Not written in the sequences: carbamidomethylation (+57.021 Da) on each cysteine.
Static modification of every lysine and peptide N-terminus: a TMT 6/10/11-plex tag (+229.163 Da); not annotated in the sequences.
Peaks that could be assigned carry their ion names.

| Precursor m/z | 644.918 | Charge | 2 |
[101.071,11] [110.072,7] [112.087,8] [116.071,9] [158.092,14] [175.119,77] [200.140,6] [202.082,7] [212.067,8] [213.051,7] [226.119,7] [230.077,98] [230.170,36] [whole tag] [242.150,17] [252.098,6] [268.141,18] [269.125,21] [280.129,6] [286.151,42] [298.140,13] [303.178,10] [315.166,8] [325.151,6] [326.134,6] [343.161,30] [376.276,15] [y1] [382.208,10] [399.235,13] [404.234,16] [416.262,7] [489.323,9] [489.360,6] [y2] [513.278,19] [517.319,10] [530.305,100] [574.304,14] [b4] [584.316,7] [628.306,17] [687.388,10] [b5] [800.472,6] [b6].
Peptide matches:
1. GASEIILK [moderate]
2. GASEILLK [very low]
These differ only by I and L, which have the same mass.
Measured neutral mass: 1287.821 Da

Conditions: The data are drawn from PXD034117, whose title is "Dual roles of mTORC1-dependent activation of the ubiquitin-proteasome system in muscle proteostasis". The specimen is from Mus musculus. Sample conditions: material: skeletal muscle. Digestion: trypsin. The measurements were made on Q Exactive HF.